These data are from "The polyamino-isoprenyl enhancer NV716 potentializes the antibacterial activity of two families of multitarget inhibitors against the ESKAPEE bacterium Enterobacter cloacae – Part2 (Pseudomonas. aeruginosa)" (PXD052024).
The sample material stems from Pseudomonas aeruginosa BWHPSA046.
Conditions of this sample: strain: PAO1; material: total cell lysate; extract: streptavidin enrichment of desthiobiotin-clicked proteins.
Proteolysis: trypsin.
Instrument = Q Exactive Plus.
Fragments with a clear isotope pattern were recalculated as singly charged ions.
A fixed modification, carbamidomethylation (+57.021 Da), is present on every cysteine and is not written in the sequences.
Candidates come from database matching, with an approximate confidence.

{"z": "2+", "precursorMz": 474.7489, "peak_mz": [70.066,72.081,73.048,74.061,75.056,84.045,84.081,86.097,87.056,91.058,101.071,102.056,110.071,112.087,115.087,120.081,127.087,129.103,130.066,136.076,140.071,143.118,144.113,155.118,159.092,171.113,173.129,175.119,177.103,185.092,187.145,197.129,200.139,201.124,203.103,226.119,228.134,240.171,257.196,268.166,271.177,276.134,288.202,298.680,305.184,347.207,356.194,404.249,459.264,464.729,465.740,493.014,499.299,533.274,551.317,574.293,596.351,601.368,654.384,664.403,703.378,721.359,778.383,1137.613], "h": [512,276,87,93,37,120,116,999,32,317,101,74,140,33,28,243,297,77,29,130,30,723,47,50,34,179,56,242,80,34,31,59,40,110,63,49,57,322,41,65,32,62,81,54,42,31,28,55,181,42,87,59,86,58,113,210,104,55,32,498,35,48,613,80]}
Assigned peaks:
| m/z | ion |
|---|---|
| 86.097 | immonium L/I |
| 87.056 | immonium N |
| 112.087 | immonium R-NH3 |
| 120.081 | immonium F |
| 143.118 | a2+ |
| 171.113 | b2+ |
| 175.119 | y1+ |
| 200.139 | a3+ |
| 228.134 | b3+ |
| 459.264 | y4+ |
| 465.740 | precursor-H2O++ |
| 574.293 | y5+ |
| 721.359 | y6+ |
| 778.383 | y7+ |
Leading candidate: GIGFDGLNR (probable)
Modified residues: none
Chemical formula: C41H65N13O13
Calculated monoisotopic mass: 947.4825 Da
Cleavages seen: 5 of 8
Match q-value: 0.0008
Order not shown by the fragments: G1-I2, G6-N8